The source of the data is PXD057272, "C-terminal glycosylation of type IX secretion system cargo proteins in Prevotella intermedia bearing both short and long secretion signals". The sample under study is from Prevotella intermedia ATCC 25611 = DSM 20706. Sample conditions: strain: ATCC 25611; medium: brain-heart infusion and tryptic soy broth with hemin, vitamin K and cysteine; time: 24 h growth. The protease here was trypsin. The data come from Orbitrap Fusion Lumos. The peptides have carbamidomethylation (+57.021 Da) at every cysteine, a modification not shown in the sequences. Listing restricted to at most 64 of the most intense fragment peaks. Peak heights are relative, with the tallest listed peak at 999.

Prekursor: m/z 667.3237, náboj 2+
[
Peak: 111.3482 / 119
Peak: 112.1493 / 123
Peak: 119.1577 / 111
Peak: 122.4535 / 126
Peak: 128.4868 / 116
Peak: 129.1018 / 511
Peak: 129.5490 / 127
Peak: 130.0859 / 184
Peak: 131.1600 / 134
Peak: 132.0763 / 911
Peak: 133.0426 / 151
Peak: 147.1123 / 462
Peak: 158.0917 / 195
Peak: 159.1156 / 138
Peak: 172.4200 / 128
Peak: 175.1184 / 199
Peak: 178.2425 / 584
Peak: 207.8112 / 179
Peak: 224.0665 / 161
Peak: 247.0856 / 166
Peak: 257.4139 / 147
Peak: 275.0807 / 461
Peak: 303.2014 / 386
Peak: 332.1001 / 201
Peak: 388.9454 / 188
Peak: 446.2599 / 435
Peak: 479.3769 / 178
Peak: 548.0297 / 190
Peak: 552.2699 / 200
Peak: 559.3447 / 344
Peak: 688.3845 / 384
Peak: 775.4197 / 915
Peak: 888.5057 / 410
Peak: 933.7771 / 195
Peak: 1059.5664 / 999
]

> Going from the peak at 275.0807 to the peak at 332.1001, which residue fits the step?
The residue matching the gap of 57.0194 is glycine (G), residue mass 57.0215.

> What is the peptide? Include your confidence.
NCGNLSEIE(me)GVK (90%)

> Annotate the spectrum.
  1059.5664 y10
  775.4197 y7
  129.1018 y1-H2O
  147.1123 y1
  275.0807 b2
  446.2599 y4
  888.5057 y8
  303.2014 y3
  688.3845 y6
  559.3447 y5
  332.1001 b3
  130.0859 y1-NH3
  247.0856 a2
  133.0426 imm(C(cam))

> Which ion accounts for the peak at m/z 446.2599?
It is y4 at m/z 446.2599: the last 4 residues (EGVK), charge 1+.